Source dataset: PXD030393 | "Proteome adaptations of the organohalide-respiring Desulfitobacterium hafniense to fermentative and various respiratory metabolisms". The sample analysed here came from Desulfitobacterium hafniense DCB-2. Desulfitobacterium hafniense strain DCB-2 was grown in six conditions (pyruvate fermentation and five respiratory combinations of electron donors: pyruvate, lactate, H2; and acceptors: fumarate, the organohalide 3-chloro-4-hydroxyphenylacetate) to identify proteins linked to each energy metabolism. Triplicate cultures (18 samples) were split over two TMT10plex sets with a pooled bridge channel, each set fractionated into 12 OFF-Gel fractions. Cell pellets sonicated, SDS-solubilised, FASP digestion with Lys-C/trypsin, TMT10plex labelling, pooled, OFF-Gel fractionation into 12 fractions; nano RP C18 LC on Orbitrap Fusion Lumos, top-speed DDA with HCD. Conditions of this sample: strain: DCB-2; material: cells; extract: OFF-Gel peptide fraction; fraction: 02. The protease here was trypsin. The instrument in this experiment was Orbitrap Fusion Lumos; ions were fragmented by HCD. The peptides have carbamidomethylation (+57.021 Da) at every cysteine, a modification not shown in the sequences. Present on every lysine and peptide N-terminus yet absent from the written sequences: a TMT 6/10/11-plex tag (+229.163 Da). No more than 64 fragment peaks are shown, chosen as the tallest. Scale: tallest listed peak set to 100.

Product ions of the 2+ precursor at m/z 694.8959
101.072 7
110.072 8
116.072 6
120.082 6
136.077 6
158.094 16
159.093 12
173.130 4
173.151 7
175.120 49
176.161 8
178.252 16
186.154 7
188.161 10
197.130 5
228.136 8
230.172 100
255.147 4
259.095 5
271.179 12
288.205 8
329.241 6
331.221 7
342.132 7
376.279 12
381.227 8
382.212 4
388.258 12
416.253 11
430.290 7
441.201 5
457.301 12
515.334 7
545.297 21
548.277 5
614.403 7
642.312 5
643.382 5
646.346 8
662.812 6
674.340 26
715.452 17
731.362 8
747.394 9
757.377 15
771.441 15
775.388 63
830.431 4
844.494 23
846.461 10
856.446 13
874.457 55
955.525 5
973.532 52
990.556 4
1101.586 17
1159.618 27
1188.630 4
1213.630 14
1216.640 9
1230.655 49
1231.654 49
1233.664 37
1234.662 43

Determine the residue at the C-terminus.
Residue: arginine (R).

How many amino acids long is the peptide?
Residues: 9.

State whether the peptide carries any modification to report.
Modifications to report: none.

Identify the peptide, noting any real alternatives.
WEETVVQLR
ID confidence: very high, 99%
Not ruled out: none close

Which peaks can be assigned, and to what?
cleaved tag = 230.172; b4 = 775.388; b5 = 874.457; b6 = 973.532; y1 = 175.120; b3 = 674.340; y7 = 844.494; b2 = 545.297; b7 = 1101.586; y6 = 715.452; y1-NH3 = 158.094; b4-H2O = 757.377; b5-H2O = 856.446; immonium W = 159.093; a1 = 388.258; y2-NH3 = 271.179; b1 = 416.253; a5 = 846.461; a4 = 747.394; internal VQ = 228.136; a3 = 646.346; y2 = 288.205; immonium Q = 101.072; y5 = 614.403; y4 = 515.334; b6-H2O = 955.525; internal EE = 259.095

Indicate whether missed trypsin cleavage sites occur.
Zero missed sites.

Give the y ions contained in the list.
y1, y2, y4, y5, y6 and y7.